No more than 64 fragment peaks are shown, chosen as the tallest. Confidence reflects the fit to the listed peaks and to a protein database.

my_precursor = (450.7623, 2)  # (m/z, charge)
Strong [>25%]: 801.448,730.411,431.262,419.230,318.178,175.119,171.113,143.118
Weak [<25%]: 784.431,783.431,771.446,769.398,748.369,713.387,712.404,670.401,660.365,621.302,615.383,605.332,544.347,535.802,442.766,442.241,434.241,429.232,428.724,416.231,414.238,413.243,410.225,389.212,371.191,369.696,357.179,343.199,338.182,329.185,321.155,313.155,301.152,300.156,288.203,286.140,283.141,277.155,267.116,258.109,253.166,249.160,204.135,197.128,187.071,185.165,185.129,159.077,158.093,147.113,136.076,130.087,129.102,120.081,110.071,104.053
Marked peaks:
| m/z | ion |
|---|---|
| 129.102 | y1-H2O |
| 130.087 | y1-NH3 |
| 143.118 | a2 |
| 147.113 | y1 |
| 159.077 | internal AD-CO |
| 171.113 | b2 |
| 185.129 | internal AL |
| 187.071 | internal AD |
| 204.135 | y2 |
| 258.109 | internal ADA |
| 286.140 | b3 |
| 300.156 | internal DAL |
| 301.152 | y3-NH3 |
| 318.178 | y3 |
| 329.185 | a4 |
| 357.179 | b4 |
| 371.191 | internal ADAL |
| 413.243 | internal DALI |
| 414.238 | y4-NH3 |
| 431.262 | y4 |
| 544.347 | y5 |
| 615.383 | y6 |
| 712.404 | y7-H2O |
| 713.387 | y7-NH3 |
| 730.411 | y7 |
| 783.431 | y8-H2O |
| 801.448 | y8 |
Likeliest peptide: VADALINGK (0.99)
Modified residues: none
Formula: C39H69N11O13
Precursor mass error: +2.7 ppm
Intensity explained: 60%
Bonds covered: 8 of 8

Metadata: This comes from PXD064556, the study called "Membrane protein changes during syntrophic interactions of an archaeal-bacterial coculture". The study's record names Nitratidesulfovibrio vulgaris str. Hildenborough and Methanococcus maripaludis S2. Recorded for this sample: treatment: monoculture; material: whole cells; medium: CCMA medium, anaerobic, 37 °C; time: stationary phase. Protein digestion was performed with trypsin. Instrument used: Orbitrap Exploris 480. Fragmentation used: HCD.